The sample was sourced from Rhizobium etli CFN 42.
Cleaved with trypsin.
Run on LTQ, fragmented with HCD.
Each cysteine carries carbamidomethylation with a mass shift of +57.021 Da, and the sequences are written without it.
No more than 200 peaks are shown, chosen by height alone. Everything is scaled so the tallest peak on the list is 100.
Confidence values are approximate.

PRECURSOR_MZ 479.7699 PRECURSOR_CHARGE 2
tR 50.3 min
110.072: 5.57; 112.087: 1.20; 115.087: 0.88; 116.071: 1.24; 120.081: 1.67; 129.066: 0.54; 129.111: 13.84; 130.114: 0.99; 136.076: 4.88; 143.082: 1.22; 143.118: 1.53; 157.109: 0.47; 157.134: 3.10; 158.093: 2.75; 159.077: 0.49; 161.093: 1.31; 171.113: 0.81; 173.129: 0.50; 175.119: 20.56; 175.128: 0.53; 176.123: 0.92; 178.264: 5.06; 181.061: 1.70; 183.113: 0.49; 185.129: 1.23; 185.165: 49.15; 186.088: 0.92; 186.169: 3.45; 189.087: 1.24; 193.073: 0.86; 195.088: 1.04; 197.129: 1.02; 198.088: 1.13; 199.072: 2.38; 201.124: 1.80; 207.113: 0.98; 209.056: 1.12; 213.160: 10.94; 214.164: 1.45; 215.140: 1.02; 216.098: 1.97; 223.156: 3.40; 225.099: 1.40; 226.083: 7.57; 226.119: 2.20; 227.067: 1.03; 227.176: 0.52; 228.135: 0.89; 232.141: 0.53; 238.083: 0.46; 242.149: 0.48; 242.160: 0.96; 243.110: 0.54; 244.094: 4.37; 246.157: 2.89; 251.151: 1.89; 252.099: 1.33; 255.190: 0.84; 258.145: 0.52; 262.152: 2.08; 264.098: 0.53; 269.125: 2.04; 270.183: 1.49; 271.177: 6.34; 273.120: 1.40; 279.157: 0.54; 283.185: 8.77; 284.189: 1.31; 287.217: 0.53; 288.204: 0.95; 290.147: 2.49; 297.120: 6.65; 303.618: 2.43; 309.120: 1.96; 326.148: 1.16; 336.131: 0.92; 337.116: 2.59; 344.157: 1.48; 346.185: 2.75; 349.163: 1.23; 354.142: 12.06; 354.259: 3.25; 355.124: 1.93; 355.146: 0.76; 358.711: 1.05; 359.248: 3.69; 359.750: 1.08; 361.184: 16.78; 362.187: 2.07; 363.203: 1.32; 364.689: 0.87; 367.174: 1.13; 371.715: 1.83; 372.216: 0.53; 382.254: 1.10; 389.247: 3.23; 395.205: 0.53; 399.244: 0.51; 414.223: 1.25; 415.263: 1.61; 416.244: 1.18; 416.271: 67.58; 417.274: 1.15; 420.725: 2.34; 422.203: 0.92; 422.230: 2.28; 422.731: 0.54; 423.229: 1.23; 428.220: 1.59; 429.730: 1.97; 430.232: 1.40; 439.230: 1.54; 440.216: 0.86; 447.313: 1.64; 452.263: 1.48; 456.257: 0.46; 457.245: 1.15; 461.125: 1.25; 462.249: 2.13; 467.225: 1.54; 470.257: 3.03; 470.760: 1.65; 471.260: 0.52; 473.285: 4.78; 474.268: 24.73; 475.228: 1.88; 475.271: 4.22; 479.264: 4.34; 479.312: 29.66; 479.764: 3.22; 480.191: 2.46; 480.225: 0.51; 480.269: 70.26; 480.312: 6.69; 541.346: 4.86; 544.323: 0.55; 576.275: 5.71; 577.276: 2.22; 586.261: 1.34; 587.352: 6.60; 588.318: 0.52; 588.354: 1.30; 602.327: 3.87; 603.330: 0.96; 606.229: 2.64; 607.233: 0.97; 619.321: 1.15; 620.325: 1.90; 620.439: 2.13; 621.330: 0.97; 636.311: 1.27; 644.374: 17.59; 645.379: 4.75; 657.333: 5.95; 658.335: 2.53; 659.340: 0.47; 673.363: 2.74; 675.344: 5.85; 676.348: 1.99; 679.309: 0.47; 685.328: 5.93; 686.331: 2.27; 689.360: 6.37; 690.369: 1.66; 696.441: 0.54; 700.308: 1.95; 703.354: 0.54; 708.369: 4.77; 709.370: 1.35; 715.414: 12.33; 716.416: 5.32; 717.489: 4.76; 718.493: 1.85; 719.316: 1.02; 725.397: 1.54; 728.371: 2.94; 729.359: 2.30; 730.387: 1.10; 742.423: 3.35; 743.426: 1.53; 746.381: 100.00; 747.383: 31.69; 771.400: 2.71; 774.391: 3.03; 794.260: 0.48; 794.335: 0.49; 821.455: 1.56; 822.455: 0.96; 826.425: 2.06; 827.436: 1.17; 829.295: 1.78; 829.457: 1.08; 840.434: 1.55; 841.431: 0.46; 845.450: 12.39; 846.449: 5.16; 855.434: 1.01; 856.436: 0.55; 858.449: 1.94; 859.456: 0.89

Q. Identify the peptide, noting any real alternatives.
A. LVGSENLAR (99%)

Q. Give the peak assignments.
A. [(175.12, "y1"), (246.16, "y2"), (473.29, "y4"), (602.33, "y5"), (689.36, "y6"), (746.38, "y7"), (845.45, "y8"), (213.16, "b2"), (270.18, "b3"), (157.11, "y1-18"), (158.09, "y1-17"), (456.26, "y4-17"), (728.37, "y7-18"), (729.36, "y7-17"), (364.69, "y7-18^2+"), (414.22, "y8-18^2+"), (185.17, "a2"), (112.09, "immonium R-17"), (176.12, "y1 iso1"), (186.17, "a2 iso1"), (214.16, "b2 iso1"), (603.33, "y5 iso1"), (690.37, "y6 iso1"), (747.38, "y7 iso1"), (846.45, "y8 iso1")]